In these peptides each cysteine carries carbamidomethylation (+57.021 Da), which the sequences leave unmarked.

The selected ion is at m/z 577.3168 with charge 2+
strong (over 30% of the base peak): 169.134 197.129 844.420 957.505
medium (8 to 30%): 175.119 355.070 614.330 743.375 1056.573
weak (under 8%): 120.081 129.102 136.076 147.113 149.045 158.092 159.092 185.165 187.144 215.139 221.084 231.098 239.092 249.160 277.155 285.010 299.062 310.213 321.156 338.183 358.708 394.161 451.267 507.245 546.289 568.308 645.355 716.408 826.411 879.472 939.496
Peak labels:
ion	m/z
y1+ +R	175.119
y2+ +Y	338.183
y3+ +L	451.267
y4+ +Y	614.330
y5+ +E	743.375
y6+ +T	844.420
y7+ +L	957.505
y8+ +V	1056.573
b2+ +PV	197.129
b3+ +L	310.213
y1-NH3+	158.092
y2-NH3+	321.156
y6-H2O+	826.411
y7-H2O+	939.496
a2+	169.134
parent-H2O++	568.308
int. LT-CO	187.144
int. LT	215.139
int. TE	231.098
int. YL-CO	249.160
int. YL	277.155
int. TEY	394.161
int. LTEY	507.245
immonium Y	136.076
Potential peptides:
1. PVLTEYLYR (confidence 0.99)
Mods: none
Chemical formula: C55H84N12O15
Calculated monoisotopic mass: 1152.6179 Da
Precursor error: +1.0 ppm
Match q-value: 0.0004
Termini: one end was not made by the enzyme

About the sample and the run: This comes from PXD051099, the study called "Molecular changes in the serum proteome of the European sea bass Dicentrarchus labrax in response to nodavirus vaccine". Source organism: Dicentrarchus labrax. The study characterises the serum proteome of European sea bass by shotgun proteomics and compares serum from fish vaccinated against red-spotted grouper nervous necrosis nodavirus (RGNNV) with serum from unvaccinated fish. Sample conditions: material: blood serum. For digestion, trypsin was used. Spectra were acquired on Orbitrap Exploris 480.